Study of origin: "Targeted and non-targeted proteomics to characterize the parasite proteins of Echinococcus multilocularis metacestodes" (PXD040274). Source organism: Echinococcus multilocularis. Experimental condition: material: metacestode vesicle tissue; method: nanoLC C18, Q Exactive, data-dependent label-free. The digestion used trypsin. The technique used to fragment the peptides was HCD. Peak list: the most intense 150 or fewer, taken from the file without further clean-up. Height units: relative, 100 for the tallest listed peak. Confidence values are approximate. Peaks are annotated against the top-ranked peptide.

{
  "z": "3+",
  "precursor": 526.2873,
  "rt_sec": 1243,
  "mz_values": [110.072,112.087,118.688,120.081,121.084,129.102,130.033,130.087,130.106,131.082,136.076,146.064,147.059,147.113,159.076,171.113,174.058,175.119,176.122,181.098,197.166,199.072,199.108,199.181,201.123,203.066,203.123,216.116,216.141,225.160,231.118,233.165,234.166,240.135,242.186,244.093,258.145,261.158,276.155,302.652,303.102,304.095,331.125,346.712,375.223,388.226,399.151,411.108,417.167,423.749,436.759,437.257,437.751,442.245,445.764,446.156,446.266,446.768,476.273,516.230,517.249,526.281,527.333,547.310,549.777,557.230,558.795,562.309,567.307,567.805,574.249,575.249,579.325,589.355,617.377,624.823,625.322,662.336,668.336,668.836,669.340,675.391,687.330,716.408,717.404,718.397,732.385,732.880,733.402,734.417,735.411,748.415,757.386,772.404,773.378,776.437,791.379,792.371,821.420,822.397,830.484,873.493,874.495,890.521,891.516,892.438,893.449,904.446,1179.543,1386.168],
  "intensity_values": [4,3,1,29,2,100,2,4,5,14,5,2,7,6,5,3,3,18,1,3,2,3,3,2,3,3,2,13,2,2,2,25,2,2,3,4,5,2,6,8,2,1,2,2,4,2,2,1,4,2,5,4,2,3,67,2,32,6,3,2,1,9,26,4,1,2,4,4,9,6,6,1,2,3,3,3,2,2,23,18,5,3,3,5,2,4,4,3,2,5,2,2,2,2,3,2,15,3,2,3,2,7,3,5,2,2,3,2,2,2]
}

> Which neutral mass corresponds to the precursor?
The neutral mass is 1575.840 Da, from (m/z − 1.00728) × 3.

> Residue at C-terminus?
Arginine, R.

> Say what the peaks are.
imm. R-NH3 at 112.087; imm. F at 120.081; imm. F 13C at 121.084; y1 at 175.119; y1 13C at 176.122; b2-NH3 at 225.160; b2 at 242.186; int(SDQ) at 331.125; y5 2+ at 346.712; y7-H2O 2+ at 436.759; y7-H2O 2+ 13C at 437.257; y7 2+ at 445.764; y7 2+ 13C at 446.266; y7 2+ 13C2 at 446.768; y9-NH3 2+ at 558.795; y4-NH3 at 562.309; y9 2+ at 567.307; y9 2+ 13C at 567.805; y10 2+ at 624.823; y10 2+ 13C at 625.322; y11 2+ at 668.336; y11 2+ 13C at 668.836; y11 2+ 13C2 at 669.340; y5-NH3 at 675.391; b6 at 687.330; int(PTLTFR) at 716.408; y12 2+ at 732.385; y12 2+ 13C at 732.880; y6-NH3 at 776.437; y7-NH3 at 873.493; y7-NH3 13C at 874.495; y7 at 890.521

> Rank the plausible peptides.
IKSDQDPTLTFRR
Estimated probability: 99%

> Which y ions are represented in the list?
y1, y5, y7, y9, y10, y11 and y12.

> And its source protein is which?
Succinate dehydrogenase [ubiquinone] iron-sulfur subunit, mitochondrial (SDHB1, A0A1Z4EAX0), residues 58 to 70 (shared; other genes: 1).